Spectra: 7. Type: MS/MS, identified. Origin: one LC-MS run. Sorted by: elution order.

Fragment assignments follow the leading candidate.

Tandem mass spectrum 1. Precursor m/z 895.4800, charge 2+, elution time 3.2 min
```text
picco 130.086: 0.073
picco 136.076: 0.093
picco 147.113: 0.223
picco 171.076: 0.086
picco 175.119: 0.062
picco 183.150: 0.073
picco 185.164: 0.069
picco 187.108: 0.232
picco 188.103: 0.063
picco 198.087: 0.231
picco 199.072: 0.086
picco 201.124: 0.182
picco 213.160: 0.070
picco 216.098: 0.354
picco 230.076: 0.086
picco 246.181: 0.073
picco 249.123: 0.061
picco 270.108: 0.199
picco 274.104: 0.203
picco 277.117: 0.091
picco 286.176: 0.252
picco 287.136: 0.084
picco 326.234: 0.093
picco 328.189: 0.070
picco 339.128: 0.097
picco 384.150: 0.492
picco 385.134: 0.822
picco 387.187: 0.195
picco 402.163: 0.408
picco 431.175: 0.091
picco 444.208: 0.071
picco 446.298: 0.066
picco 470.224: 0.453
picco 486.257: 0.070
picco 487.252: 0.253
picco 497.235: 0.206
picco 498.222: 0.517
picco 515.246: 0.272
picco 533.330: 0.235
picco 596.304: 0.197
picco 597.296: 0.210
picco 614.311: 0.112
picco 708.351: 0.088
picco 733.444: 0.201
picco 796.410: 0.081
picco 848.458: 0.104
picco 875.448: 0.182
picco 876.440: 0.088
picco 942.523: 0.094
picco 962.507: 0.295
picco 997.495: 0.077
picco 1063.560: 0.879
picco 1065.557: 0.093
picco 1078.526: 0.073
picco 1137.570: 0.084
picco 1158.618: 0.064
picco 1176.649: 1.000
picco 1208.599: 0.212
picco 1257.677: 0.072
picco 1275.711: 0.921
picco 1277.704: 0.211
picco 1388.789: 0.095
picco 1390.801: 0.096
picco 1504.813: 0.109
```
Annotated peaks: y_1-NH3 130.086, y_1 147.113, internal-IV-CO 185.164, a_2 188.103, b_2-H2O 198.087, b_2-NH3 199.072, internal-SL 201.124, internal-IV 213.160, b_2 216.098, internal-ND 230.076, y_2 246.181, b_3-NH3 270.108, internal-SAD 274.104, b_3 287.136, internal-DIV 328.189, b_4-H2O 384.150, b_4-NH3 385.134, internal-SADI 387.187, b_4 402.163, internal-ITND 444.208, y_4 446.298, a_5 487.252, b_5-H2O 497.235, b_5-NH3 498.222, b_5 515.246, y_5 533.330, b_6-H2O 596.304, b_6-NH3 597.296, b_6 614.311, y_7 733.444, y_8 848.458, y_9 962.507, y_10 1063.560, y_11-H2O 1158.618, y_11 1176.649, y_12 1275.711, y_13 1388.789
First choice: QSADIVITNDSLSSLVK [99%]
Modifications: none
Bonds covered: 13 of 16
Species: Helicobacter pylori

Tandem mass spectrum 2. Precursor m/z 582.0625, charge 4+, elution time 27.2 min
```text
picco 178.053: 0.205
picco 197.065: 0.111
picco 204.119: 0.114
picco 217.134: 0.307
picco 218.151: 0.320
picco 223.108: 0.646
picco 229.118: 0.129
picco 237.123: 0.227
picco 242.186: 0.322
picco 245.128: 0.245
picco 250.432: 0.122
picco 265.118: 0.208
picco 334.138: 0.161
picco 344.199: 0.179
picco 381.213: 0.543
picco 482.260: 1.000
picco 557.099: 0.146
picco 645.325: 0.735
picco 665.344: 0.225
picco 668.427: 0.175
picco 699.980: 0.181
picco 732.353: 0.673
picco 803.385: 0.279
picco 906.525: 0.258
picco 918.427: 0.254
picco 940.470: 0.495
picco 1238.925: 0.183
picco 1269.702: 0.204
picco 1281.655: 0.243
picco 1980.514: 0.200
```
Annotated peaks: internal-PF-CO 217.134, y_2 218.151, internal-LD 229.118, internal-YT-CO 237.123, b_2 242.186, internal-PF 245.128, internal-YT 265.118, internal-PFV 344.199, y_3 381.213, y_4 482.260, y_5 645.325, internal-PFVSPH 665.344, y_6 732.353, y_7 803.385, b_8 906.525, y_8 918.427
First choice: KLPFVSPHQFILDASYTYAK [90%]
Modifications: none
Bonds covered: 9 of 19

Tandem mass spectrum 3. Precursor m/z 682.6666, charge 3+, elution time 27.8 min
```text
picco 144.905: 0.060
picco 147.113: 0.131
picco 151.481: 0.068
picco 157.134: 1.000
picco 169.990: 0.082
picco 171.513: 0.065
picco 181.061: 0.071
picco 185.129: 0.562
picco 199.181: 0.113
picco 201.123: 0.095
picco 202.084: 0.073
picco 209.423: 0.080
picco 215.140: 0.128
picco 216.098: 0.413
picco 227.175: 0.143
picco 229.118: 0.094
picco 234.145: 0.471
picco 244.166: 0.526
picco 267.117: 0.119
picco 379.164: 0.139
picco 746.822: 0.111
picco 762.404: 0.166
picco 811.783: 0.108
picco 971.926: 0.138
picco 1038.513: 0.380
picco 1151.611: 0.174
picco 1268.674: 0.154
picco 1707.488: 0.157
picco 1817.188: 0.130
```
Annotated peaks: y_1 147.113, a_2 157.134, b_2 185.129, internal-LS 201.123, internal-NS 202.084, internal-SQ 216.098, internal-ID 229.118, y_2 234.145, a_3 244.166, internal-SQY 379.164, y_7 762.404, y_9 1038.513
First choice: ALSQYMNSLFEGKIDDSK [90%]
Modifications: none
Bonds covered: 5 of 17
Species: Helicobacter pylori

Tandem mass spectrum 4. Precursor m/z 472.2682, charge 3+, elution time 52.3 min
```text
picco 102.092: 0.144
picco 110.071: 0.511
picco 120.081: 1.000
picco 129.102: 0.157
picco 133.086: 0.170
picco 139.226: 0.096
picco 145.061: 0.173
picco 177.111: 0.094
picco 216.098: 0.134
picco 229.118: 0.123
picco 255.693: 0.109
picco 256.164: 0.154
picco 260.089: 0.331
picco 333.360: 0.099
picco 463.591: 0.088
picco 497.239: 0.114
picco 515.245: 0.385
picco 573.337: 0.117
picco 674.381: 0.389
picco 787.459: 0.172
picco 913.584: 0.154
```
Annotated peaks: y_1-H2O 129.102, b_2 145.061, internal-LAA 256.164, b_3 260.089, b_6-H2O 497.239, b_6 515.245, y_5 573.337, y_6 674.381, y_7 787.459
First choice: SGDLAAILTNLQAK [90%]
Modifications: none
Bonds covered: 6 of 13
Species: Helicobacter pylori

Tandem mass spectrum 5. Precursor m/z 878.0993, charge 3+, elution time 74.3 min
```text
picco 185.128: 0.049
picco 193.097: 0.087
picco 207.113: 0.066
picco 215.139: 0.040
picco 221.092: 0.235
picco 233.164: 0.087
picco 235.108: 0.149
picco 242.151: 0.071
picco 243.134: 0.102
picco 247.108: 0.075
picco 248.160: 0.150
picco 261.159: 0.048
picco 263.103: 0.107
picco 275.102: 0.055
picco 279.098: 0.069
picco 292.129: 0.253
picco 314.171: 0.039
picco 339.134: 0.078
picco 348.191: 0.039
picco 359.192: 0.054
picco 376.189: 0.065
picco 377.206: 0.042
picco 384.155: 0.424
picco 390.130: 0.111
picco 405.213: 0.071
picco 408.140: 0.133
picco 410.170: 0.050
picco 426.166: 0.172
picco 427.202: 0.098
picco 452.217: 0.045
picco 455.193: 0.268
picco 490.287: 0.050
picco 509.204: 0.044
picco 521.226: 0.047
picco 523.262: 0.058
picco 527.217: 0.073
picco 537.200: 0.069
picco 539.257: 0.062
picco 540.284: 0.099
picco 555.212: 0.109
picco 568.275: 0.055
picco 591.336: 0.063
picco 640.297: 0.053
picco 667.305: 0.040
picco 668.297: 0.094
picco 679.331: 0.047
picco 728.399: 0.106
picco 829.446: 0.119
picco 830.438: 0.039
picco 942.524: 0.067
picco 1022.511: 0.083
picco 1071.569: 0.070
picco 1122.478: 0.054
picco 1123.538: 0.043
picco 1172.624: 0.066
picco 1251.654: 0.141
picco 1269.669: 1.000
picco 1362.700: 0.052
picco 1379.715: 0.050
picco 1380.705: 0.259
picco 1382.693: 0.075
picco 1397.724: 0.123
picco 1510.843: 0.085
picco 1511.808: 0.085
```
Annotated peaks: internal-AI 185.128, a_2 193.097, internal-YA-CO 207.113, internal-LT 215.139, b_2 221.092, internal-FI-CO 233.164, internal-YA 235.108, internal-IQ 242.151, internal-IE 243.134, y_2 248.160, internal-FI 261.159, internal-DF 263.103, internal-YD 279.098, internal-GYA 292.129, internal-AIE 314.171, internal-YAI 348.191, y_3-H2O 359.192, internal-DFI 376.189, y_3 377.206, b_3 384.155, internal-EYD-H2O 390.130, internal-GYAI 405.213, internal-EYD 408.140, internal-YDF 426.166, b_4 455.193, y_4 490.287, internal-IEYD 521.226, a_5 540.284, internal-EYDF 555.212, b_5 568.275, y_5 591.336, y_6 728.399, y_7 829.446, y_8 942.524, y_9 1071.569, b_9 1122.478, y_10 1172.624, y_11-H2O 1251.654, y_11 1269.669, y_12-H2O 1379.715, y_12-NH3 1380.705, y_12 1397.724
First choice: YGYAIEYDFIQPTELTHTLETK [99%]
Modifications: none
Bonds covered: 16 of 21
Species: Helicobacter pylori

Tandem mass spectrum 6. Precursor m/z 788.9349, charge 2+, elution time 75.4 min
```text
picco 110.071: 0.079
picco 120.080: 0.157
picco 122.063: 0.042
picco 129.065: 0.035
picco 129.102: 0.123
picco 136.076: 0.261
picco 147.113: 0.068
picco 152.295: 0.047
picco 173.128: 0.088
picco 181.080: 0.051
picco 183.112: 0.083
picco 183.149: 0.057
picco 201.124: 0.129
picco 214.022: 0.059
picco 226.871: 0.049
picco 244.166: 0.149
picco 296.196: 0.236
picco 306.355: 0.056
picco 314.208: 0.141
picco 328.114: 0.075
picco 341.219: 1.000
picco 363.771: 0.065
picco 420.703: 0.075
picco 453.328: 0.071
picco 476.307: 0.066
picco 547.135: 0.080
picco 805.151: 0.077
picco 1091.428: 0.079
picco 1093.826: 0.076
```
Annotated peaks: immonium F 120.080, y_1-H2O 129.102, immonium Y 136.076, y_1 147.113, a_2 173.128, b_2-H2O 183.112, b_2 201.124, y_2 244.166, b_3-H2O 296.196, b_3 314.208, y_3 341.219
First choice: ISLLGYEFEAIPPK [90%]
Modifications: none
Bonds covered: 5 of 13

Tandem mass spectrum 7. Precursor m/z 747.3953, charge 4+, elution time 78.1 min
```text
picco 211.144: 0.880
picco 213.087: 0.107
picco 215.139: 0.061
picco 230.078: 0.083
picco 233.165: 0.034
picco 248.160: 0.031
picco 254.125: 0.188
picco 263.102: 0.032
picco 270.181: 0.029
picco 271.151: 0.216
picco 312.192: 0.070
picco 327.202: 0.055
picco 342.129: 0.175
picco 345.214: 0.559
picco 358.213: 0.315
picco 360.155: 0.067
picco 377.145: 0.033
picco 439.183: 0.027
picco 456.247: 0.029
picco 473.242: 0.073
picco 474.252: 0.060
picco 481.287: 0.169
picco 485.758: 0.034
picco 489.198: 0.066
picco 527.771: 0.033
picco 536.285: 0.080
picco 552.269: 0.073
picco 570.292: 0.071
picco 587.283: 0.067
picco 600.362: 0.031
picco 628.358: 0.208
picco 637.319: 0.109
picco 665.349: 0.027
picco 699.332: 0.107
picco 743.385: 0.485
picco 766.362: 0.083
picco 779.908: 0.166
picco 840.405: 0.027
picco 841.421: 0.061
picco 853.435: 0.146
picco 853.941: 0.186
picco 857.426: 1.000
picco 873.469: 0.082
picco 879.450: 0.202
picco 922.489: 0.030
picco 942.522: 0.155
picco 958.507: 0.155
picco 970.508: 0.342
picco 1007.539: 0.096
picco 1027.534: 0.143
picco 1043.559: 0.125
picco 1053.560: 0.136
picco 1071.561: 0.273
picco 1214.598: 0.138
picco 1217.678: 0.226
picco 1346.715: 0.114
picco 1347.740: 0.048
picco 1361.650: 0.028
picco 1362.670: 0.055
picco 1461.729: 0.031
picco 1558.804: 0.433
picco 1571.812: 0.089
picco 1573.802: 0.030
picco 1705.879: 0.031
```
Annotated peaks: internal-PL 211.144, internal-PD 213.087, internal-LT 215.139, internal-DN 230.078, y_2 248.160, b_2-NH3 254.125, internal-FD 263.102, b_2 271.151, internal-LTP 312.192, y_3-H2O 327.202, internal-PDE 342.129, y_3 345.214, internal-PLF 358.213, internal-FPD 360.155, internal-FDN 377.145, internal-PDEP 439.183, y_4-H2O 456.247, internal-PLFD 473.242, y_4 474.252, b_4 481.287, b_8²⁺ 485.758, internal-FPDE 489.198, b_9-NH3²⁺ 527.771, b_9²⁺ 536.285, internal-PDEPI 552.269, internal-PLFPD 570.292, internal-PLFDN 587.283, a_5 600.362, b_5 628.358, y_5 637.319, y_11-NH3²⁺ 665.349, internal-PLFPDE 699.332, b_6 743.385, y_6 766.362, y_13²⁺ 779.908, b_7-NH3 840.405, y_14²⁺ 853.435, y_14²⁺ M+1 853.941, b_7 857.426, y_7 879.450, a_8 942.522, y_16²⁺ 958.507, b_8 970.508, y_8 1007.539, a_9 1043.559, b_9-H2O 1053.560, b_9 1071.561, y_10 1217.678, y_11 1346.715, y_12 1461.729, y_13 1558.804, y_14 1705.879
First choice: NRPLFDNLTPLFPDEPIKLEYEPTK [99%]
Modifications: none
Bonds covered: 19 of 24
Species: Helicobacter pylori

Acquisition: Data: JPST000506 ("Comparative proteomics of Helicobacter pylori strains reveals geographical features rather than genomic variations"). Recorded for this sample: organism: Helicobacter pylori. Digestion of the proteins employed trypsin.